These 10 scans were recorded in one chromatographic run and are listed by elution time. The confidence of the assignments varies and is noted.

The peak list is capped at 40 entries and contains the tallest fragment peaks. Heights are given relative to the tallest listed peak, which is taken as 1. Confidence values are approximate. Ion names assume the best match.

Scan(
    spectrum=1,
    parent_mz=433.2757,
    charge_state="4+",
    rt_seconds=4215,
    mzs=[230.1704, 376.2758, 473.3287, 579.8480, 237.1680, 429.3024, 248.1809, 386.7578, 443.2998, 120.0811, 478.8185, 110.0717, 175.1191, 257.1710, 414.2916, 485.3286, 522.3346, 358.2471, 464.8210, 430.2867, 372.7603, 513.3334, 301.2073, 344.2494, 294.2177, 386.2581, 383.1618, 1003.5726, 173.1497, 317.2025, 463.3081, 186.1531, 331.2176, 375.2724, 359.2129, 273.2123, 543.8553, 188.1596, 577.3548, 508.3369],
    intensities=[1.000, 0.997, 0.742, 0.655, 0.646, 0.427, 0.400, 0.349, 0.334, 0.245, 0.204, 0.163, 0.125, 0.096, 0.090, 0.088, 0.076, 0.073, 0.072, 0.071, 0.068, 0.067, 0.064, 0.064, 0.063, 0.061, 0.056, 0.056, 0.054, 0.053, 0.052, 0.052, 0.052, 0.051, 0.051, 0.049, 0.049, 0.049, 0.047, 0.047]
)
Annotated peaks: y1 at 376.2758, y2 at 473.3287, y2++ at 237.1680, b1++ at 294.2177, b2++ at 358.2471, b3++ at 386.7578, b4++ at 443.2998, b5++ at 478.8185, b6++ at 522.3346, b7++ at 579.8480, b6-H2O++ at 513.3334, intact tag at 230.1704
Sequence: (tmt)-K(tmt)QGLASDVPK(tmt)
Reliability: very high, 99%
Molecular formula: C69[13C]12H139N16[15N]3O21
Organism: Emiliania huxleyi
Order not fixed by the main ion series: none

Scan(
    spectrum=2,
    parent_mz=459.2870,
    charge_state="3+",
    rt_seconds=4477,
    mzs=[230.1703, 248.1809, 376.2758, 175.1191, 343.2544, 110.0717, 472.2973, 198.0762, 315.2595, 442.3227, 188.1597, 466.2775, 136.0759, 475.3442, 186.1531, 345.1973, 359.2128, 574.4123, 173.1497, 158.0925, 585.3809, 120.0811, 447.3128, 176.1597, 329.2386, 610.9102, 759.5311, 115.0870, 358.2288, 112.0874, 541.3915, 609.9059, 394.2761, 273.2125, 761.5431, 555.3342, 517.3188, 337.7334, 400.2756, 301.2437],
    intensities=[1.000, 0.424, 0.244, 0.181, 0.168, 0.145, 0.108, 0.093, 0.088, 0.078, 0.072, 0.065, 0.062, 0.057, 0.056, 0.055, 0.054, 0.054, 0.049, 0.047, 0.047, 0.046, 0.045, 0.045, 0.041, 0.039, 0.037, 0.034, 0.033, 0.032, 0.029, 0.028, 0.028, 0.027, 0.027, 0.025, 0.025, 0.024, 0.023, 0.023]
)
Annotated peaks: y1 at 376.2758, y2 at 475.3442, b1 at 343.2544, b2 at 472.2973, b3 at 585.3809, a1 at 315.2595, Imm-R-NH3 at 112.0874, intact tag at 230.1703
Sequence: (tmt)-IELRC(cam)VK(tmt)
Reliability: very low, 35%
Next best: (tmt)-LELPARPPPR via the M+1 peak (very low, 25%)
More than one peptide fits the precursor and some of the fragments.

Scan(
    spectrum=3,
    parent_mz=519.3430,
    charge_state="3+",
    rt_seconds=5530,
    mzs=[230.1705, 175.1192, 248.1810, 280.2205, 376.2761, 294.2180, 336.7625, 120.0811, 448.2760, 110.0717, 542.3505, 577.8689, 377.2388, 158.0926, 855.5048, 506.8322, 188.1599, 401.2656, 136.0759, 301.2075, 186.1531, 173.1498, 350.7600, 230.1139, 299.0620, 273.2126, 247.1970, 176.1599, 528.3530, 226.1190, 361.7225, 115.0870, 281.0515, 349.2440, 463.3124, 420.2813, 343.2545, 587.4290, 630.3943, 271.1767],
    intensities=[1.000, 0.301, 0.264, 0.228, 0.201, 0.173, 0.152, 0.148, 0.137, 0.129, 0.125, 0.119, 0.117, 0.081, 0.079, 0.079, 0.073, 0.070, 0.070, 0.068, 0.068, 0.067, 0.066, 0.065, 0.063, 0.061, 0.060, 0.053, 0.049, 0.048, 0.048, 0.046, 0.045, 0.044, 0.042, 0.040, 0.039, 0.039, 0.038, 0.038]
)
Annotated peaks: y1 at 175.1192, y6 at 630.3943, y8 at 855.5048, b1 at 587.4290, b1++ at 294.2180, b2++ at 350.7600, b4++ at 463.3124, b5++ at 506.8322, b6++ at 542.3505, b7++ at 577.8689, y1-NH3 at 158.0926, y2-NH3 at 271.1767, SAA internal at 230.1139, intact tag at 230.1705
Sequence: (tmt)-K(tmt)LPQSAAILR via the M+1 peak
Reliability: very high, 99%
Molecular formula: C65[13C]8H129N17[15N]2O17
Organism: Emiliania huxleyi
Order not fixed by the main ion series: P3-Q4

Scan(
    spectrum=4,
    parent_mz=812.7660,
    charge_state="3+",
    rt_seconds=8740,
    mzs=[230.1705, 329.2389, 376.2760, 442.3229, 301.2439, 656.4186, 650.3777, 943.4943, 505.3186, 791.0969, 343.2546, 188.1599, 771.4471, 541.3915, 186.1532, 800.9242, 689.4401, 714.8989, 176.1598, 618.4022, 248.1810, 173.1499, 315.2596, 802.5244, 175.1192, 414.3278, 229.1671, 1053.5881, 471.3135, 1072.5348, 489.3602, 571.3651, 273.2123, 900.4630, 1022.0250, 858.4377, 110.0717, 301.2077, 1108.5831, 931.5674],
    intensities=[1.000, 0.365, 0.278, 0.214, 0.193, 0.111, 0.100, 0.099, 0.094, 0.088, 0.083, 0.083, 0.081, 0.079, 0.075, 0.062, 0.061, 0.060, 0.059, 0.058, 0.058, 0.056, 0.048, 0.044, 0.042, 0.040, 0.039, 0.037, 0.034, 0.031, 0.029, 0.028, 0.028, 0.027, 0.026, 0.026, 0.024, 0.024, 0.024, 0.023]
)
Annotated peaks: y1 at 376.2760, y2 at 505.3186, y3 at 618.4022, y4 at 689.4401, y5 at 802.5244, y6 at 931.5674, b1 at 329.2389, b2 at 442.3229, b3 at 541.3915, b4 at 656.4186, b5 at 771.4471, b7 at 943.4943, b8 at 1072.5348, a1 at 301.2439, a2 at 414.3278, parent-CH4SO+++ at 791.0969, intact tag at 230.1705
Sequence: (tmt)-VIVDDGDEM(ox)REELAIEK(tmt) via the M+1 peak
Reliability: very high, 99%
Molecular formula: C98[13C]8H177N23[15N]2O37S
Organism: Emiliania huxleyi
Order not fixed by the main ion series: G6-D7, M9-E11

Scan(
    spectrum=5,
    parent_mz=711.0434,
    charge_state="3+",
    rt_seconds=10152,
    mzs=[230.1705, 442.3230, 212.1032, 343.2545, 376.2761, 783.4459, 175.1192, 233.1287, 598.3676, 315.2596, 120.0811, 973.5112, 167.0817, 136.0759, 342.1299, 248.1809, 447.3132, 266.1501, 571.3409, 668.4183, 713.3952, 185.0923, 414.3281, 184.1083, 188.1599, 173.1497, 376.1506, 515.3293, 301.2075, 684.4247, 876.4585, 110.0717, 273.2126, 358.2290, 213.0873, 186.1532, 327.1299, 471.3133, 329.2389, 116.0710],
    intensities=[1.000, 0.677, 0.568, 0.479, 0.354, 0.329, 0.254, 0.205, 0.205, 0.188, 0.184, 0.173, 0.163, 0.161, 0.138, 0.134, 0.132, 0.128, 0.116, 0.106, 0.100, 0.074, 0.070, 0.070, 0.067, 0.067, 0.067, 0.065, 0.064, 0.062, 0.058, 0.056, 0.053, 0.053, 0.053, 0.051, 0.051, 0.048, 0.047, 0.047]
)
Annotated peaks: y1 at 175.1192, y5 at 515.3293, b1 at 343.2545, b2 at 442.3230, b4 at 668.4183, b5 at 783.4459, y6-CH4SO at 598.3676, y7-CH4SO at 713.3952, y8-CH4SO at 876.4585, y9-CH4SO at 973.5112, a1 at 315.2596, a2 at 414.3281, DPN internal at 327.1299, PED internal at 342.1299, PYD internal at 376.1506, Imm-Y at 136.0759, intact tag at 230.1705
Sequence: (tmt)-IVPEDPNVPYDM(ox)GALVR via the M+1 peak
Reliability: moderate, 70%

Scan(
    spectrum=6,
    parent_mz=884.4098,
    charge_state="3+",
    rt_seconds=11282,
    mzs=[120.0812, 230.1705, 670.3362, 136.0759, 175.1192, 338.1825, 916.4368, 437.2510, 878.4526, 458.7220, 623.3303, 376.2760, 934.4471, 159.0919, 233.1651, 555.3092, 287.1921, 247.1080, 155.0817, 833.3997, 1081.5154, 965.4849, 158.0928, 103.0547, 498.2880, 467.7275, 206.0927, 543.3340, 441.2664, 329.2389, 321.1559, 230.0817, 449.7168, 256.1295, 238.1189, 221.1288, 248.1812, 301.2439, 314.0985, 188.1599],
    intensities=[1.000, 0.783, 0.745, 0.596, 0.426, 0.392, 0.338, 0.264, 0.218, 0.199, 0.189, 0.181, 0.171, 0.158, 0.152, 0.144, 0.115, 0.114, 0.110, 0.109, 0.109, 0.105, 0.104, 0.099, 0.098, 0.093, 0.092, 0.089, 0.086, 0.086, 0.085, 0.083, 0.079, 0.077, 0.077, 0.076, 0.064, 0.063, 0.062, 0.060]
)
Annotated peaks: y1 at 175.1192, y2 at 338.1825, y3 at 437.2510, y4 at 623.3303, y7 at 878.4526, y8 at 965.4849, b1 at 287.1921, b3 at 441.2664, b4 at 498.2880, b5 at 555.3092, b6 at 670.3362, b7 at 833.3997, b8 at 934.4471, b9 at 1081.5154, y1-NH3 at 158.0928, y2-NH3 at 321.1559, b8-H2O at 916.4368, PG internal at 155.0817, PGT-H2O internal at 238.1189, PGT internal at 256.1295, Imm-F at 120.0812, Imm-Y at 136.0759, Imm-W at 159.0919, intact tag at 230.1705
Sequence: (tmt)-GPGGGDYTFIDDTC(cam)SPGTWVYR via the M+1 peak
Reliability: very high, 99%
Molecular formula: C115[13C]4H169N28[15N]O38S
Organism: Emiliania huxleyi
Order not fixed by the main ion series: P2-G3, I10-C14, P16-T18

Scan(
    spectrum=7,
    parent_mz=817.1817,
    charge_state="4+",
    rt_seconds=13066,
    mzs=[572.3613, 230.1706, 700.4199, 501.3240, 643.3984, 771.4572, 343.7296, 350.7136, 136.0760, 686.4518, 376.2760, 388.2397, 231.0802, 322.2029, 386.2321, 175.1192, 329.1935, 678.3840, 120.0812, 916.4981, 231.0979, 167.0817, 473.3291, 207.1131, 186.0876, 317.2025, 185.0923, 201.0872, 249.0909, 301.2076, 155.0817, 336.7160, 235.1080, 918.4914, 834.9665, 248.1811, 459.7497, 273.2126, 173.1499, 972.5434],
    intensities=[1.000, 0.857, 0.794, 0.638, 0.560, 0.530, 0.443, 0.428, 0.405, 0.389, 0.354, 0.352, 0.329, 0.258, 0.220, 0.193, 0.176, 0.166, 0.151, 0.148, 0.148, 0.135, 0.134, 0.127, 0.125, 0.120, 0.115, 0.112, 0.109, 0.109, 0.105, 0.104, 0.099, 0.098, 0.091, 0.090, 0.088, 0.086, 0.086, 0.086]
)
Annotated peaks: y1 at 175.1192, y3 at 329.1935, y4 at 686.4518, y4++ at 343.7296, y7 at 972.5434, y11++ at 678.3840, y14++ at 834.9665, y15++ at 916.4981, b1 at 317.2025, b2 at 388.2397, b3 at 501.3240, b4 at 572.3613, b5 at 643.3984, b6 at 700.4199, b7 at 771.4572, b8 at 918.4914, a3 at 473.3291, PG internal at 155.0817, GQ internal at 186.0876, EA internal at 201.0872, YA-CO internal at 207.1131, M(ox)T-H2O internal at 231.0802, TE internal at 231.0979, YA internal at 235.1080, M(ox)T internal at 249.0909, Imm-Y at 136.0760, intact tag at 230.1706
Sequence: (tmt)-SALAAGAM(ox)TEADVYAELGQVVNGDK(tmt)PGR via the M+1 peak
Reliability: very high, 99%
Molecular formula: C134[13C]8H232N36[15N]2O47S
Order not fixed by the main ion series: T9-V13, A15-L17, G18-V21, N22-D24, P26-G27

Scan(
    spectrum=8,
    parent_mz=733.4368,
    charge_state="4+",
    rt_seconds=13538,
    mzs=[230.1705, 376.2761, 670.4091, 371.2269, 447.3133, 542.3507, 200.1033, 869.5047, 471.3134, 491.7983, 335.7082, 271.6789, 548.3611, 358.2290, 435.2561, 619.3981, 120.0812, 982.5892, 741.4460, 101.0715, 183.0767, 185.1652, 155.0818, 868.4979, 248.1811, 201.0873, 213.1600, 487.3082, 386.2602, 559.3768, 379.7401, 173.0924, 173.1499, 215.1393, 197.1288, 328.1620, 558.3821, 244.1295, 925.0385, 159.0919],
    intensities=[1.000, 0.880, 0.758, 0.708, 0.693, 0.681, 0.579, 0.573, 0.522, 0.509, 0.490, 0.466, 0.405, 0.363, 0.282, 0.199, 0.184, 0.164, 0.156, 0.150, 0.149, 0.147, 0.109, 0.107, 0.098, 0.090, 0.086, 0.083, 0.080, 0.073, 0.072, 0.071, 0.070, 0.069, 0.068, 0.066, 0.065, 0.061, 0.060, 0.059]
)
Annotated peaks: y1 at 376.2761, y2 at 447.3133, y3 at 548.3611, y4 at 619.3981, y12++ at 868.4979, y13++ at 925.0385, b1 at 358.2290, b2 at 471.3134, b3 at 542.3507, b4 at 670.4091, b5 at 741.4460, b6 at 869.5047, b7 at 982.5892, AT-H2O internal at 155.0818, AT internal at 173.0924, EA-H2O internal at 183.0767, LV-CO internal at 185.1652, IT-H2O internal at 197.1288, AQ internal at 200.1033, EA internal at 201.0873, LV internal at 213.1600, IT internal at 215.1393, ATA internal at 244.1295, QAQ internal at 328.1620, K(tmt)E internal at 487.3082, SLK(tmt) internal at 558.3821, Imm-Q at 101.0715, intact tag at 230.1705
Sequence: (tmt)-QLAQAQLVITSLK(tmt)EEAEATAK(tmt) via the M+1 peak
Reliability: very high, 99%
Molecular formula: C121[13C]12H228N29[15N]3O40
Organism: Emiliania huxleyi
Order not fixed by the main ion series: T10-E17

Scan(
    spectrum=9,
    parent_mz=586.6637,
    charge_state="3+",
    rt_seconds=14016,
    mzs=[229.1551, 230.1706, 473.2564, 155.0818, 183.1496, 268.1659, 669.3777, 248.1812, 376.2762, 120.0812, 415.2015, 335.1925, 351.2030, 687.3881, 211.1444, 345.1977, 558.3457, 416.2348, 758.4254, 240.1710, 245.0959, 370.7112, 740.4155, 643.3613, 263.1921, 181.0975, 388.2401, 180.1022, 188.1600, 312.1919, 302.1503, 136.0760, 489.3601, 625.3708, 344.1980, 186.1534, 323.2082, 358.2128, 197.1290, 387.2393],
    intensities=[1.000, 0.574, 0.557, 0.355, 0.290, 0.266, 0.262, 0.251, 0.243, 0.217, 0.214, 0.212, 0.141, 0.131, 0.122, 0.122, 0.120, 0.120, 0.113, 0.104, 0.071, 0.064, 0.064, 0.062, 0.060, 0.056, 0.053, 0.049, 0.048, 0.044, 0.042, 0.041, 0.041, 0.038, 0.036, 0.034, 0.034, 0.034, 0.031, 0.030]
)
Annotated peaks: y2 at 229.1551, b1 at 345.1977, b2 at 416.2348, b3 at 473.2564, b5 at 687.3881, b6 at 758.4254, y2-H2O at 211.1444, y3-CH4SO at 312.1919, b5-H2O at 669.3777, b6-H2O at 740.4155, a2 at 388.2401, PG internal at 155.0818, M(ox)P internal at 245.0959, PGI internal at 268.1659, FPG internal at 302.1503, PIF internal at 358.2128, PGIM(ox) internal at 415.2015, PIFPGI internal at 625.3708, Imm-F at 120.0812, intact tag at 230.1706
Sequence: (tmt)-DAGITAPIFPGIM(ox)PL
Reliability: low, 60%
Next best: (tmt)-DAGITAPIFP(ox)GIMPL (very low, 25%)
Too few site-determining ions to place the modification firmly.
Organism: Emiliania huxleyi

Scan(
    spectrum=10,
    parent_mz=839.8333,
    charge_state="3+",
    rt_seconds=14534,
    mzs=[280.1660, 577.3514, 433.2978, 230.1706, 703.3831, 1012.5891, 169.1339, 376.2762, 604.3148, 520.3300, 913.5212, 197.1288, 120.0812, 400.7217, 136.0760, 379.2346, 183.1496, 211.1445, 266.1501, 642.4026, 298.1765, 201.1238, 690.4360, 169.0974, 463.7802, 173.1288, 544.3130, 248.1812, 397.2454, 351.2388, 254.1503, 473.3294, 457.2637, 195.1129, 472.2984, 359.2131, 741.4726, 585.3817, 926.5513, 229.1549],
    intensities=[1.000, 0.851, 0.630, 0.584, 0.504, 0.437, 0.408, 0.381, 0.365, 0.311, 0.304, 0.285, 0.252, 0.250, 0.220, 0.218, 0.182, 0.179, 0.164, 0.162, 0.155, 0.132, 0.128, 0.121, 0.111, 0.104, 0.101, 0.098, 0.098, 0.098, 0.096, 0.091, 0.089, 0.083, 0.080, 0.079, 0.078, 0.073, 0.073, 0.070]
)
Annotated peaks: y1 at 376.2762, y2 at 433.2978, y3 at 520.3300, y4 at 577.3514, y5 at 690.4360, b5 at 703.3831, b7 at 913.5212, b8 at 1012.5891, SIP-H2O internal at 280.1660, SIP internal at 298.1765, VPVT internal at 397.2454, Imm-F at 120.0812, intact tag at 230.1706
Sequence: (tmt)-ADSSIPLVPVTVLTGFLGSGK(tmt) via the M+1 peak
Reliability: high, 90%
Molecular formula: C110[13C]8H196N24[15N]2O33
Organism: Emiliania huxleyi
Order not fixed by the main ion series: A1-I5, P6-L7, P9-F16

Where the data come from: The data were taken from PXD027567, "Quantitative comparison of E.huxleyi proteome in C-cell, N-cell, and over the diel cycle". Sample from Emiliania huxleyi. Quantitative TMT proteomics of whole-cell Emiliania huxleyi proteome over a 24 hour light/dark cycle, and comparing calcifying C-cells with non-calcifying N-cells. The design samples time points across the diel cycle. Proteolysis was carried out with trypsin. Fragment spectra were generated by HCD and measured on Q Exactive HF.